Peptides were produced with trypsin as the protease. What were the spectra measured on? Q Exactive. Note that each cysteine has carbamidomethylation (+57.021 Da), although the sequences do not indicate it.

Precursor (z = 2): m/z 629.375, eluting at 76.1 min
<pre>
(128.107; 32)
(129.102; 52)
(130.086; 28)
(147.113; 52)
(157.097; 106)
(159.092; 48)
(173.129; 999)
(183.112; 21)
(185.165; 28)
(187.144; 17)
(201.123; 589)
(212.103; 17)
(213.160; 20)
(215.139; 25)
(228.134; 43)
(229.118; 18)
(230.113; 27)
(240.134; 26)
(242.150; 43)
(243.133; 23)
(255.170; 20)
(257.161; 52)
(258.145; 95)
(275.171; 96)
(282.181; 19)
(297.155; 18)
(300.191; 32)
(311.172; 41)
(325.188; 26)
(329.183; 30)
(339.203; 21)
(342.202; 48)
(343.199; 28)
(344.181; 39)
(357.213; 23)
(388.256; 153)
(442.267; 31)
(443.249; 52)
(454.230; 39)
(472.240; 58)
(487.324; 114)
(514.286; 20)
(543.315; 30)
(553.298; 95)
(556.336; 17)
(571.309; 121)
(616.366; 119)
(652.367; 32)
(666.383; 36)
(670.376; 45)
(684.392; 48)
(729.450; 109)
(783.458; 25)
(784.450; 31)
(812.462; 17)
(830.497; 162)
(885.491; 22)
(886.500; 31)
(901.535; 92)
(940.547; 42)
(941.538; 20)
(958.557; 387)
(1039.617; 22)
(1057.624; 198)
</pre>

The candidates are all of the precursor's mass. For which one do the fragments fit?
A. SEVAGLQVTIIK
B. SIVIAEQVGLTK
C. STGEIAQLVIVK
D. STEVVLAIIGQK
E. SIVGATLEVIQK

Choice E (SIVGATLEVIQK). b and y ions matched: 1 for A, 5 for B, 1 for C, 2 for D and 13 for E.

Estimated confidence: confident, 99%
Ions assigned: 129.10 y1-H2O | 130.09 y1-NH3 | 147.11 y1 | 157.10 internal-VG | 173.13 a2 | 183.11 b2-H2O | 185.17 internal-IV-CO | 187.14 internal-TL-CO | 201.12 b2 | 212.10 internal-GAT-H2O | 213.16 internal-IV | 215.14 internal-TL | 228.13 internal-VGA | 229.12 internal-EV | 230.11 internal-GAT | 242.15 internal-IQ | 243.13 internal-LE | 257.16 y2-H2O | 258.15 y2-NH3 | 275.17 y2 | 282.18 b3-H2O | 300.19 b3 | 329.18 internal-VGAT | 339.20 b4-H2O | 342.20 internal-LEV | 343.20 internal-GATL | 344.18 internal-TLE | 357.21 b4 | 388.26 y3 | 442.27 y8-H2O^2 | 443.25 internal-TLEV | 487.32 y4 | 616.37 y5 | 729.45 y6 | 830.50 y7 | 901.54 y8 | 940.55 y9-H2O | 941.54 y9-NH3 | 958.56 y9 | 1039.62 y10-H2O | 1057.62 y10